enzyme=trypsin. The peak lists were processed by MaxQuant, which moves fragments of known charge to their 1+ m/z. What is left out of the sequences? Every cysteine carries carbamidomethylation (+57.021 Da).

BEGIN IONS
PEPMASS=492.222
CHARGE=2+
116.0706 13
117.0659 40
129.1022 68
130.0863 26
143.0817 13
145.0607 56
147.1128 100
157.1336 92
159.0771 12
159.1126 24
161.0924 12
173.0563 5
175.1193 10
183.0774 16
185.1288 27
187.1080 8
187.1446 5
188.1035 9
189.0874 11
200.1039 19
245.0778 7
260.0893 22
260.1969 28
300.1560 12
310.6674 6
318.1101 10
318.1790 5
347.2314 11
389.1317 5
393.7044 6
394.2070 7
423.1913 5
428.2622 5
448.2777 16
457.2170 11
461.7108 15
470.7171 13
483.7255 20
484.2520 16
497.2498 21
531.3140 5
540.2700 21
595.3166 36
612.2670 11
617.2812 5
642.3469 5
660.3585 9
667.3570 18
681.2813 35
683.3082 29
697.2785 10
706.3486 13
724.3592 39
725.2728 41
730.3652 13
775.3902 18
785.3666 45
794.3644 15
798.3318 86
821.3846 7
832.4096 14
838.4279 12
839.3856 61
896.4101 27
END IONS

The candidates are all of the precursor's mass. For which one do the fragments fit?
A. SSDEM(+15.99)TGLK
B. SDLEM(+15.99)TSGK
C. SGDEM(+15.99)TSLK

Selected: C, SGDEM(+15.99)TSLK.

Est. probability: 0.99
Annotation:
m/z 147.1128: y1
m/z 260.1969: y2
m/z 347.2314: y3
m/z 448.2777: y4
m/z 595.3166: y5
m/z 724.3592: y6
m/z 839.3856: y7
m/z 896.4101: y8
m/z 145.0607: b2
m/z 260.0893: b3
m/z 389.1317: b4
m/z 129.1022: y1-H2O
m/z 130.0863: y1-NH3
m/z 531.3140: y5-CH4SO
m/z 660.3585: y6-CH4SO
m/z 706.3486: y6-H2O
m/z 775.3902: y7-CH4SO
m/z 821.3846: y7-H2O
m/z 832.4096: y8-CH4SO
m/z 117.0659: a2